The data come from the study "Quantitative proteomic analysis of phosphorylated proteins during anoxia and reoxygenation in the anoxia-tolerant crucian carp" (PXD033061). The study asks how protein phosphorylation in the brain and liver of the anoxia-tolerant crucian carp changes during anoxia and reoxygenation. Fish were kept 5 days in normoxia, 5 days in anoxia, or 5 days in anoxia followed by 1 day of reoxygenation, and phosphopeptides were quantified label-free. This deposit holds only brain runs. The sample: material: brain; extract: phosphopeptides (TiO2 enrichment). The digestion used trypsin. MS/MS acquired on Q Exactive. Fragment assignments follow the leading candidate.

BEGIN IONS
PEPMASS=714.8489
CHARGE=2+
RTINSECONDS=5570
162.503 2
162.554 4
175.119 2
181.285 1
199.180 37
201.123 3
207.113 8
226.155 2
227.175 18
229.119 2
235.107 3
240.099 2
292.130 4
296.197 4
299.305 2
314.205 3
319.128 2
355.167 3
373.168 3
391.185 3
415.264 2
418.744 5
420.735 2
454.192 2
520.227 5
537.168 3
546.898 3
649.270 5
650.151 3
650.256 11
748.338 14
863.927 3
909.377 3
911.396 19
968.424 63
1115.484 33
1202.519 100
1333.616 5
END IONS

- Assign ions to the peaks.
  a2+ 199.18
int. LS 201.12
int. SF-CO 207.11
b2+ 227.18
int. VE 229.12
int. SF 235.11
int. SFG 292.13
b3-H2O+ 296.20
b3+ 314.21
y3-H2O+ 373.17
y3+ 391.19
y4+ 520.23
y5+ 649.27
y6+ 748.34
y7+ 911.40
y8+ 968.42
y9+ 1115.48
y10+ 1202.52

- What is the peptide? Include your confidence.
  LLSFGYVEEEN(deam)K
Probability correct: 95%

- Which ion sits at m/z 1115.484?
  m/z 1115.484 is due to y9+, that is, the last 9 residues (FGYVEEENK), charge 1+.